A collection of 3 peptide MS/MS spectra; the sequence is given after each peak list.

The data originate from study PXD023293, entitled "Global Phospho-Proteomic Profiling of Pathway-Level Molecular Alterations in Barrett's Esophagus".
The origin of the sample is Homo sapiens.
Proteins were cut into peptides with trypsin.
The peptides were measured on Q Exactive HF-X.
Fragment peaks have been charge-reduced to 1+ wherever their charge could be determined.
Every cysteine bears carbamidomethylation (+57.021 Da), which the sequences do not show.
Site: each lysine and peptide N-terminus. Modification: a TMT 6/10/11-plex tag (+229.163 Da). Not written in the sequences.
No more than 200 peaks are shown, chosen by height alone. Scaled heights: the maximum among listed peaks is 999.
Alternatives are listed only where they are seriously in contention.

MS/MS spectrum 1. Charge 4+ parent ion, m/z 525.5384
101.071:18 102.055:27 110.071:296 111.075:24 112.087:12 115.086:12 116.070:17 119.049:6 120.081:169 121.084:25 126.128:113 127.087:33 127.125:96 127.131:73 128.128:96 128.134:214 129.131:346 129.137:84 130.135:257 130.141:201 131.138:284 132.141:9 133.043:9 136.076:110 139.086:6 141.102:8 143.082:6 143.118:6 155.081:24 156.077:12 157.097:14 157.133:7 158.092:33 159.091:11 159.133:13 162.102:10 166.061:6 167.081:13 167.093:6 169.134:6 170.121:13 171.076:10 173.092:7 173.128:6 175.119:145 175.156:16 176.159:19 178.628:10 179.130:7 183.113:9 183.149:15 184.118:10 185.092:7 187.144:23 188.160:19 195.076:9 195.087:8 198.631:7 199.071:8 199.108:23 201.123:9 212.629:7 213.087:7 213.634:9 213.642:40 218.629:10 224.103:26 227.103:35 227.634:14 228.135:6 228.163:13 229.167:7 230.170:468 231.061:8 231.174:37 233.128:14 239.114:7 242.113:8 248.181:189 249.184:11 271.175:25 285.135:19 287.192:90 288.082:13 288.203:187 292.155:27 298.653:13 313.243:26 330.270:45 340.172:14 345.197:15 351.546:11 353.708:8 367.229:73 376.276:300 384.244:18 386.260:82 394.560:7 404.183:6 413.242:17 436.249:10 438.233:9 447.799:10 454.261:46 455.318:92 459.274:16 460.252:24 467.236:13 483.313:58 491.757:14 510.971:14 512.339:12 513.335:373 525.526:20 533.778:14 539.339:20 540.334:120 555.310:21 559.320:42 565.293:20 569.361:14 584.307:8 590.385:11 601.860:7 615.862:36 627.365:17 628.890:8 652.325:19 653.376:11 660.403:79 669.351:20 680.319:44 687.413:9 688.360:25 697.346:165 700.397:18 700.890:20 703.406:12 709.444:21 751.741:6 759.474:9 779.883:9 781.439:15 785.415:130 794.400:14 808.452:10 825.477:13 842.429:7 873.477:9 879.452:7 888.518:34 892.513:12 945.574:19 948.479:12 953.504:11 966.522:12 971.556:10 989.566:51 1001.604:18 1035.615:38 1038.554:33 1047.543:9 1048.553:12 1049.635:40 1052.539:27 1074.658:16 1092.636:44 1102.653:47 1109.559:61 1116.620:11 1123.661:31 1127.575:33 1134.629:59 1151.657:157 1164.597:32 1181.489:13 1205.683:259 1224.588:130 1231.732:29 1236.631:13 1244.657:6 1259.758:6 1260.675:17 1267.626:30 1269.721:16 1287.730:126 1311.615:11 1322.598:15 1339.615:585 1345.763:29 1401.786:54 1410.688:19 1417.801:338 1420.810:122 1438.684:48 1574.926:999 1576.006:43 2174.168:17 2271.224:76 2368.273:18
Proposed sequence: HSENPKYPEVGDLR
How sure: firm
Monoisotopic mass: 2098.1213 Da; Share of listed intensity explained: 40%
Peak labels: imm. E at 102.055, imm. H at 110.071, imm. H 13C at 111.075, imm. R-NH3 at 112.087, reporter ion at 126.128, reporter ion at 127.125, reporter ion at 127.131, reporter ion at 128.128, reporter ion at 128.134, reporter ion at 129.131, reporter ion at 129.137, reporter ion at 130.135, reporter ion at 130.141, reporter ion at 131.138, reporter ion 13C at 132.141, imm. Y at 136.076, y1-NH3 at 158.092, y1 at 175.119, b1^2 at 184.118, b2-H2O^2 at 218.629, b2^2 at 227.634, b2^2 13C at 228.135, tag ion at 230.170, tag ion 13C at 231.174, y2-NH3 at 271.175, y2 at 288.203, b3^2 at 292.155, b4-H2O^2 at 340.172, b1 at 367.229, b2-H2O at 436.249, b2 at 454.261, y4 at 460.252, a3 at 555.310, y5 at 559.320, b3-H2O at 565.293, internal-NPK at 569.361, y9^2 at 653.376, a4 at 669.351, b4-NH3 at 680.319, y6 at 688.360, b4 at 697.346, y7 at 785.415, b5 at 794.400, y8 at 948.479, a6 at 1123.661, b6-NH3 at 1134.629, b6 at 1151.657, y9-H2O at 1287.730

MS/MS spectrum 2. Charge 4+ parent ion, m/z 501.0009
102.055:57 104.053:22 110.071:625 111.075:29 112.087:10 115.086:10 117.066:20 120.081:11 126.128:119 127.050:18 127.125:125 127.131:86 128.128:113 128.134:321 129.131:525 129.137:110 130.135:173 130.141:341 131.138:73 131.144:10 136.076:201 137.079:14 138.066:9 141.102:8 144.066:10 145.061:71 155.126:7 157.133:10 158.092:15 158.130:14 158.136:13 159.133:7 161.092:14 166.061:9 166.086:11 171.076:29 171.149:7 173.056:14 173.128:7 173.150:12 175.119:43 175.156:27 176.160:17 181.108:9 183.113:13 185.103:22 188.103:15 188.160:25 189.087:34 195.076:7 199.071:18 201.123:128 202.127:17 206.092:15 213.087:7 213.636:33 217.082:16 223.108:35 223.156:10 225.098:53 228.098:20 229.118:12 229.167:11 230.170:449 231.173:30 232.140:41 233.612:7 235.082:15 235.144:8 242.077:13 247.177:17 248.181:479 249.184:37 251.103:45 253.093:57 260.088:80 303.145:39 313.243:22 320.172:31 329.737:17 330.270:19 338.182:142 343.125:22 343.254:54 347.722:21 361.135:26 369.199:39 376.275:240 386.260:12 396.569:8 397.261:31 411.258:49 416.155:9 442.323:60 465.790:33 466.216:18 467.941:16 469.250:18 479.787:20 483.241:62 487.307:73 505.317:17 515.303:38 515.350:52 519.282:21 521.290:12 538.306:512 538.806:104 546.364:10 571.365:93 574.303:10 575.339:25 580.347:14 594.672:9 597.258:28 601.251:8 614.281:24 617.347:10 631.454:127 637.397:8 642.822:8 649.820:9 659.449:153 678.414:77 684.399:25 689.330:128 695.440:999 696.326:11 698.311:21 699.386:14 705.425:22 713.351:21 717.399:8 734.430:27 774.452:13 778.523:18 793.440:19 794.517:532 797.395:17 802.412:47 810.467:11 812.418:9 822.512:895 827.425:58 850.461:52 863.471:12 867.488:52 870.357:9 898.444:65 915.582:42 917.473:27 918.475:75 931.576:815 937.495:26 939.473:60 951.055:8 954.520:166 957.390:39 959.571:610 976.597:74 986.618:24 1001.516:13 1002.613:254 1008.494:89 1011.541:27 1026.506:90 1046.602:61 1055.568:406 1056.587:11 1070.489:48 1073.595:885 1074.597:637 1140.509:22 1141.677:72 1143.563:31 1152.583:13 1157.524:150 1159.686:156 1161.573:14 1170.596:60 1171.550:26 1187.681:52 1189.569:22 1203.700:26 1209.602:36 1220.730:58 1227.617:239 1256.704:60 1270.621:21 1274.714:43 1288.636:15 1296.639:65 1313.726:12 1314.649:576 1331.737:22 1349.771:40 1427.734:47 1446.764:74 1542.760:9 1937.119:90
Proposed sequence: ENTDLHSYVVMNHGR
How sure: good
Monoisotopic mass: 1999.9737 Da; Share of listed intensity explained: 25%
Peak labels: imm. E at 102.055, imm. M at 104.053, imm. H at 110.071, imm. H 13C at 111.075, imm. R-NH3 at 112.087, reporter ion at 126.128, reporter ion at 127.125, reporter ion at 127.131, reporter ion at 128.128, reporter ion at 128.134, reporter ion at 129.131, reporter ion at 129.137, reporter ion at 130.135, reporter ion at 130.141, reporter ion at 131.138, reporter ion at 131.144, imm. Y at 136.076, imm. Y 13C at 137.079, y1-NH3 at 158.092, y1 at 175.119, y3^2 at 185.103, tag ion at 230.170, tag ion 13C at 231.173, y2 at 232.140, y4-NH3^2 at 233.612, y3 at 369.199, y4-NH3 at 466.216, y4 at 483.241, b3 at 574.303, y5-NH3 at 597.258, y5 at 614.281, b4 at 689.330, y6-NH3 at 696.326, y6 at 713.351, b5 at 802.412, y7 at 812.418, b6 at 939.473, b7-H2O at 1008.494, b7 at 1026.506, a8 at 1161.573, b8-H2O at 1171.550, b8 at 1189.569, b9-H2O at 1270.621, b9 at 1288.636

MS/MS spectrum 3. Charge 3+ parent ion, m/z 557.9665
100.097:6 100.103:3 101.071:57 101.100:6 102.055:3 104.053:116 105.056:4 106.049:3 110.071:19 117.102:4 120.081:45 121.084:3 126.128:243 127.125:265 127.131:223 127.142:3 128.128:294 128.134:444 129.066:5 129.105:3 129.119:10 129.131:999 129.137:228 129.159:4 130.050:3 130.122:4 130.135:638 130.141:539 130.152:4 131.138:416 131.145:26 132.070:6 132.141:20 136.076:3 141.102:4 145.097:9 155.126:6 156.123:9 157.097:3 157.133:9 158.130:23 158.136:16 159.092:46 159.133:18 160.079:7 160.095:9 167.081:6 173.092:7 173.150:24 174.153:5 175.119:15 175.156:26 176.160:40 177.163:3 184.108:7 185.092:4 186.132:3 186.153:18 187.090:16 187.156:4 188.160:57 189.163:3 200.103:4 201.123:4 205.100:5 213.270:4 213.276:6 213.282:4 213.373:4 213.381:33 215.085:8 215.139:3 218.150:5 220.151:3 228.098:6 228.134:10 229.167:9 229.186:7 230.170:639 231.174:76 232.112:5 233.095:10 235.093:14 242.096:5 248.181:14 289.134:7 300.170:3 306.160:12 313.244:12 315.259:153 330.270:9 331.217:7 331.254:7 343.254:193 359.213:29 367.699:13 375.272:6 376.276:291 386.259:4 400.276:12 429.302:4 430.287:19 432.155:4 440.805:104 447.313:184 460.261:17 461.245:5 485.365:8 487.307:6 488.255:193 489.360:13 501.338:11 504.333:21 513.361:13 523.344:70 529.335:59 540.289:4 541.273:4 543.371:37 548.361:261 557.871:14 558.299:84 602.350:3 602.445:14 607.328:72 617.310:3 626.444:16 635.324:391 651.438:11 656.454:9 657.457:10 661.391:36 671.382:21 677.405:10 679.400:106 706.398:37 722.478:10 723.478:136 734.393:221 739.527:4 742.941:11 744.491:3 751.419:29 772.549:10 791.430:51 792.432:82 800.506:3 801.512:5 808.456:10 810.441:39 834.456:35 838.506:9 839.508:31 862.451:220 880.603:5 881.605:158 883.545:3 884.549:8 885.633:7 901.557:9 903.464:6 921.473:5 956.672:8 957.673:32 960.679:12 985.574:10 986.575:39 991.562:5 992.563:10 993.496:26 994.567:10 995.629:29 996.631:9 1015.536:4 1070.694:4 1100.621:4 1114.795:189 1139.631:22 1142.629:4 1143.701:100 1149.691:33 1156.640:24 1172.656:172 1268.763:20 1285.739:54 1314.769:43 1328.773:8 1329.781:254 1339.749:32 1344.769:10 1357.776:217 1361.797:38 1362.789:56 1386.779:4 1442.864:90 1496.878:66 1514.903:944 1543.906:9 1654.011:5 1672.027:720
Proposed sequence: EEFVQMMTAK
How sure: firm
Monoisotopic mass: 1670.8777 Da; Share of listed intensity explained: 58%
Peak labels: imm. Q at 101.071, imm. E at 102.055, imm. M at 104.053, imm. M 13C at 105.056, imm. F at 120.081, imm. F 13C at 121.084, reporter ion at 126.128, reporter ion at 127.125, reporter ion at 127.131, reporter ion at 128.128, reporter ion at 128.134, reporter ion at 129.131, reporter ion at 129.137, reporter ion at 130.135, reporter ion at 130.141, reporter ion at 131.138, reporter ion at 131.145, reporter ion 13C at 132.141, tag ion at 230.170, tag ion 13C at 231.174, a1 at 331.217, b1 at 359.213, y1 at 376.276, y2-H2O at 429.302, y2-NH3 at 430.287, y2 at 447.313, a2 at 460.261, y6-NH3^2 at 461.245, b2 at 488.255, y3 at 548.361, a3 at 607.328, b3-H2O at 617.310, b3 at 635.324, y4-H2O at 661.391, y4 at 679.400, a4 at 706.398, b4 at 734.393, y5-H2O at 792.432, y5 at 810.441, a5 at 834.456, b5 at 862.451, y6-NH3 at 921.473, b6 at 993.496